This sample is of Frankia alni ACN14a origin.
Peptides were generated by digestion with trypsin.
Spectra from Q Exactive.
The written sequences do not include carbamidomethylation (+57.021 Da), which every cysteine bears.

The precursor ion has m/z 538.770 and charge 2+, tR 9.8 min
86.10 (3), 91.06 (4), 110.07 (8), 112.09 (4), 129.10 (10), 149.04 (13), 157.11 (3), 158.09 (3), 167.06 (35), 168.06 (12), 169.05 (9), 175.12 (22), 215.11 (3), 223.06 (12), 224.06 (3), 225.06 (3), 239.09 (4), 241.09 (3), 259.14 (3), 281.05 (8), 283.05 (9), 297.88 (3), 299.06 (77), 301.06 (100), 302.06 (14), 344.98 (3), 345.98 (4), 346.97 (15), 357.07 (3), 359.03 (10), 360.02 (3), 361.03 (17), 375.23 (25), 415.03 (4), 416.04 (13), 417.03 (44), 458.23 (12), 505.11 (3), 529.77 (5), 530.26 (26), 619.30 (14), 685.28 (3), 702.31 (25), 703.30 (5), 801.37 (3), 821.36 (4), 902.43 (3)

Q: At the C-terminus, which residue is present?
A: Arginine (R)

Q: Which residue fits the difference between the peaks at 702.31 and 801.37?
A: The gap equals 99.06 and corresponds to valine (V), which has a residue mass of 99.07.

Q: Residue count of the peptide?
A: It has 9 residues.

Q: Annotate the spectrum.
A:
175.12 → y1
375.23 → y3
619.30 → y5
821.36 → y7
458.23 → b4
702.31 → b6
801.37 → b7
157.11 → y1-18
158.09 → y1-17
259.14 → y2-17
685.28 → b6-17
530.26 → precursor-17(2+)
112.09 → imm R-17

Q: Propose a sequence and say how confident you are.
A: RVSDEDVTR, probability 99%